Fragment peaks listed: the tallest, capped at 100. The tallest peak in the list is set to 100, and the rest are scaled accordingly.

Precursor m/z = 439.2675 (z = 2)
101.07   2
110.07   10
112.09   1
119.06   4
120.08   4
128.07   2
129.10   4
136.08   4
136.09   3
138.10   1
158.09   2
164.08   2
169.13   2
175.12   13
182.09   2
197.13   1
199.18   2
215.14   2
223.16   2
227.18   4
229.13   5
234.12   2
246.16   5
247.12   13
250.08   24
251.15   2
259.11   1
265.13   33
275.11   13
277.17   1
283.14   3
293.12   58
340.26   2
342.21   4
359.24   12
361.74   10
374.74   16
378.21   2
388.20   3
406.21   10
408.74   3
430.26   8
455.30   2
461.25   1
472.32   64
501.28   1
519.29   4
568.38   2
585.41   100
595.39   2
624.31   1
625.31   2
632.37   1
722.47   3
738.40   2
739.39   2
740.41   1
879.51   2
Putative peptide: (+26)-EHILLAR
Estimated confidence: good
Mass error: +2.6 ppm
Share of listed intensity explained: 78%
Backbone bonds with an ion: 6 of 6
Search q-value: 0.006
Source protein: Elongation factor Tu (tuf, B2UQY9)
Location: 118-124
Taxon: Akkermansia muciniphila
Order not shown by the fragments: none
Interpreted peaks: 110.07 is Imm-H, 112.09 is Imm-R-NH3, 128.07 is a1, 158.09 is y1-NH3, 175.12 is y1, 199.18 is int(IL-CO), 223.16 is int(HI-CO), 227.18 is int(IL), 229.13 is y2-NH3, 246.16 is y2, 251.15 is int(HI), 265.13 is a2, 275.11 is b2-H2O, 293.12 is b2, 340.26 is int(ILL), 342.21 is y3-NH3, 359.24 is y3, 361.74 is y6 2+, 378.21 is a3, 388.20 is b3-H2O, 406.21 is b3, 430.26 is precursor-H2O 2+, 455.30 is y4-NH3, 472.32 is y4, 501.28 is b4-H2O, 519.29 is b4, 568.38 is y5-NH3, 585.41 is y5, 632.37 is b5, 722.47 is y6

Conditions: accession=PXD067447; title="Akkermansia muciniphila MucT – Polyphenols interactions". Species of origin: Akkermansia muciniphila ATCC BAA-835. Experimental condition: strain: MucT (ATCC BAA-835); material: cells; medium: basal medium; treatment: vehicle control; time: 12 h. Protease: trypsin. Measured on Orbitrap Exploris 480 (HCD).